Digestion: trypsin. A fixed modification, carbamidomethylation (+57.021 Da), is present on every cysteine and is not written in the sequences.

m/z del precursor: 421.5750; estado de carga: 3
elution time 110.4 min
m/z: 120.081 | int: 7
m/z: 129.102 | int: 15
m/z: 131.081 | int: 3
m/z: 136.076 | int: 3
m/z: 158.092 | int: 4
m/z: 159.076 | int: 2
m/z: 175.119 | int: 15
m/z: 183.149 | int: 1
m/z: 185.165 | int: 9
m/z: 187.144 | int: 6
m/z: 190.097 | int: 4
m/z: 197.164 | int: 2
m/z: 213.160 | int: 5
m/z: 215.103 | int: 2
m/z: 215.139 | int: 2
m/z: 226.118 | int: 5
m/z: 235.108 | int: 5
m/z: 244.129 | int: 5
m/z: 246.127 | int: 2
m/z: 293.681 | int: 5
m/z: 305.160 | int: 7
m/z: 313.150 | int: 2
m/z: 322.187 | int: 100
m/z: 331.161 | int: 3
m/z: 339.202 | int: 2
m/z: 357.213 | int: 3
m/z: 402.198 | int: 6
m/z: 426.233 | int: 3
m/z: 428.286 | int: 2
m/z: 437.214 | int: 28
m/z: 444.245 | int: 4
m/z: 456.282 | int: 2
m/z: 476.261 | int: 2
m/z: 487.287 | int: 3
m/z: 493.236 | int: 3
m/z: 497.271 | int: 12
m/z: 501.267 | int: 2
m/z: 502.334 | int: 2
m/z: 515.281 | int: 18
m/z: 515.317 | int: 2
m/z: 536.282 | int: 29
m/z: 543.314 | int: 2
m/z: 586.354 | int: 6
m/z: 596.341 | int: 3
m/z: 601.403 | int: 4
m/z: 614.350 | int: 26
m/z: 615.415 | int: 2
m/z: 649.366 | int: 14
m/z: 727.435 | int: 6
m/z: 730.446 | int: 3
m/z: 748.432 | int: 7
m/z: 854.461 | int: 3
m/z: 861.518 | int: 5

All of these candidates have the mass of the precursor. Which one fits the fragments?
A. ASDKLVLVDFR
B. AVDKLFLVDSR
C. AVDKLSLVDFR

A, peptide ASDKLVLVDFR.

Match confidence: 99%
Peaks accounted for: 120.081 (imm(F)) | 131.081 (a2) | 158.092 (y1-NH3) | 159.076 (b2) | 175.119 (y1) | 185.165 (int(LV-CO)) | 213.160 (int(LV)) | 215.103 (int(VD)) | 244.129 (int(DK)) | 305.160 (y2-NH3) | 313.150 (int(SDK-H2O)) | 322.187 (y2) | 331.161 (int(SDK)) | 357.213 (int(DKL)) | 402.198 (b4) | 437.214 (y3) | 444.245 (int(SDKL)) | 456.282 (int(DKLV)) | 487.287 (a5) | 497.271 (b5-H2O) | 515.281 (b5) | 536.282 (y4) | 586.354 (a6) | 596.341 (y10^2) | 614.350 (b6) | 649.366 (y5) | 727.435 (b7) | 748.432 (y6) | 861.518 (y7)